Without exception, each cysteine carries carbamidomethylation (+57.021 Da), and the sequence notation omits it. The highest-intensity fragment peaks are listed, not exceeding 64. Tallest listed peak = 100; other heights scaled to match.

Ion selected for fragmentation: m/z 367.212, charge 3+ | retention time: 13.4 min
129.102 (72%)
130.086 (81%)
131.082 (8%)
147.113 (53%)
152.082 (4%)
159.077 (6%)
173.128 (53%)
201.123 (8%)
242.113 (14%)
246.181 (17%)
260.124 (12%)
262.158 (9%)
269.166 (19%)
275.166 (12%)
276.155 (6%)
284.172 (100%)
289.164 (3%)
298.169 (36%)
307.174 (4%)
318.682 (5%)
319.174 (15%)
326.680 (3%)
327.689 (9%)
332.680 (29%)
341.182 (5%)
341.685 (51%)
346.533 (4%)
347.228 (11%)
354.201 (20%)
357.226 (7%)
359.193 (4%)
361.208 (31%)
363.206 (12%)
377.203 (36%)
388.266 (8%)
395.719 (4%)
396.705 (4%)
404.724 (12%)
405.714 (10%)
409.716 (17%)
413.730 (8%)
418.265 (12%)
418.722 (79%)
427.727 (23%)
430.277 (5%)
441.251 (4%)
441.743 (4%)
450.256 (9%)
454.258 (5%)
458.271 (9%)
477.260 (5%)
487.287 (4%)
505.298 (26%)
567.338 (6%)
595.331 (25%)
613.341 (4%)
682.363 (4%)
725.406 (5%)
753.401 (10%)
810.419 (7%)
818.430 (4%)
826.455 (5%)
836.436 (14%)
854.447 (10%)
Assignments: 147.113 = y1 +K | 246.181 = y2 +V | 347.228 = y3 +T | 418.265 = y4 +A | 505.298 = y5 +S | 450.256 = y8++ +RTH | 201.123 = b2 +SI | 357.226 = b3 +R | 458.271 = b4 +T | 595.331 = b5 +H | 298.169 = b5++ | 682.363 = b6 +S | 341.685 = b6++ | 753.401 = b7 +A | 377.203 = b7++ | 854.447 = b8 +T | 427.727 = b8++ | 477.260 = b9++ +V | 129.102 = y1-H2O | 130.086 = y1-NH3 | 487.287 = y5-H2O | 441.743 = y8-NH3++ | 289.164 = b5-H2O++ | 332.680 = b6-H2O++ | 836.436 = b8-H2O | 418.722 = b8-H2O++ | 173.128 = a2 | 430.277 = a4 | 567.338 = a5 | 725.406 = a7 | 826.455 = a8 | 361.208 = p-H2O+++ | 131.082 = internal SA-CO | 159.077 = internal SA | 242.113 = internal SAT-H2O | 260.124 = internal SAT | 359.193 = internal SATV
Likeliest peptide: SIRTHSATVK - 0.99
Calculated monoisotopic mass: 1098.6146 Da; Share of listed intensity explained: 72%; Bonds covered: 8 of 9; Observed mass: 1098.614 Da; Order taken from the database: S1-I2

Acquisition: Digestion was done with trypsin. Acquisition: HCD on Orbitrap Exploris 480.